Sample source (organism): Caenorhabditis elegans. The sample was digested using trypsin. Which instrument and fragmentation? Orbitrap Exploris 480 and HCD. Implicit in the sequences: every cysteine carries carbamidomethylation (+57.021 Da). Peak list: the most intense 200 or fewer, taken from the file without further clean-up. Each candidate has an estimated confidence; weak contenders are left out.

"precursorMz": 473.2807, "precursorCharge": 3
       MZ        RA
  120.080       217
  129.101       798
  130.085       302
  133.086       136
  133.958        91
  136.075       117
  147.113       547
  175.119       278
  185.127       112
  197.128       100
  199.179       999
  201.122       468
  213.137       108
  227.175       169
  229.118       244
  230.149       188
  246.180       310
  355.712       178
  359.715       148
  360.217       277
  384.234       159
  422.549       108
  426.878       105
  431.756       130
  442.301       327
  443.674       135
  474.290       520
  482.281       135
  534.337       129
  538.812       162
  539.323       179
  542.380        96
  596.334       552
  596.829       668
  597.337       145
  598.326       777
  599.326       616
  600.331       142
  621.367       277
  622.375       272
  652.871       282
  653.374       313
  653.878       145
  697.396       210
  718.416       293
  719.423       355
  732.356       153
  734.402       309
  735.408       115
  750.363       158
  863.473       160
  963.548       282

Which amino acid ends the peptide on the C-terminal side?
Lysine (K).

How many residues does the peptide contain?
Peptide length = 12 residues.

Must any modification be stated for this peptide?
No.

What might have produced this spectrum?
IIDLTKYEPVVK [99%]

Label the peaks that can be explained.
m/z 129.101: y1-H2O
m/z 130.085: y1-NH3
m/z 136.075: imm(Y)
m/z 147.113: y1
m/z 199.179: a2
m/z 213.137: y4-NH3(2+)
m/z 227.175: b2
m/z 246.180: y2
m/z 431.756: y7(2+)
m/z 442.301: y4
m/z 482.281: y8(2+)
m/z 538.812: y9(2+)
m/z 596.334: y10(2+)
m/z 652.871: y11(2+)
m/z 653.374: y11(2+) isotope
m/z 653.878: y11(2+) 2nd isotope
m/z 734.402: y6
m/z 735.408: y6 isotope
m/z 963.548: y8

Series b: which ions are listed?
b2.

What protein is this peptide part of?
WD_REPEATS_REGION domain-containing protein (pwp-1, Q9NAQ2), residues 452 to 463.

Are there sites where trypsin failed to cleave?
The missed-cleavage count is 1, with no cut after K6.

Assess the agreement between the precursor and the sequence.
Taking 473.2815 as the calculated m/z, the error equals -1.8 ppm.